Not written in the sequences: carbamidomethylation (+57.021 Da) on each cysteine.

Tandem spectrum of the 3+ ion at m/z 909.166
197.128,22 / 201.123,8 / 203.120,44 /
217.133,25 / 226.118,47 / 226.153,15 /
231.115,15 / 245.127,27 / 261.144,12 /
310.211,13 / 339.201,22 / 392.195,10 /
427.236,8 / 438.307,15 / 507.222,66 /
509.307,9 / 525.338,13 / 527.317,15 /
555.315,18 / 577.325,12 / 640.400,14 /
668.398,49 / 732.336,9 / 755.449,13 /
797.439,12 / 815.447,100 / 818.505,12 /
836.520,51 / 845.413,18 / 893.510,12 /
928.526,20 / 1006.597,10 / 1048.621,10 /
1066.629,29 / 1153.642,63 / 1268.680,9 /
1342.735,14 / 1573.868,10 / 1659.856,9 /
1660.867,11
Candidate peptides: {"VMPVLKSPTIPFFDPQIPKLTDLE": "90%"}
Formula: C129H205N27O35S
Intensity explained: 65%
Bond coverage: 9 of 23
Source protein: Beta-casein (CSN2, P05814)
Observed mass: 2724.476 Da
Explained peaks: 203.12 a2, 231.12 b2, 261.14 y2, 310.21 int PVL, 339.20 int PQI, 392.20 int PFF, 427.24 b4, 438.31 int PVLK, 507.22 int PFFD, 525.34 int PVLKS, 555.32 int PKLTD, 577.33 y10++, 668.40 int PKLTDL, 732.34 int PFFDPQ, 755.45 b7, 797.44 y7-H2O, 815.45 y7, 928.53 y8, 1048.62 b10-H2O, 1066.63 b10, 1153.64 y10, 1268.68 y11, 1659.86 y14, 1660.87 y14 iso1

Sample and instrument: Species sampled: Homo sapiens. Conditions of this sample: material: breast milk. The experiment used HCD for fragmentation.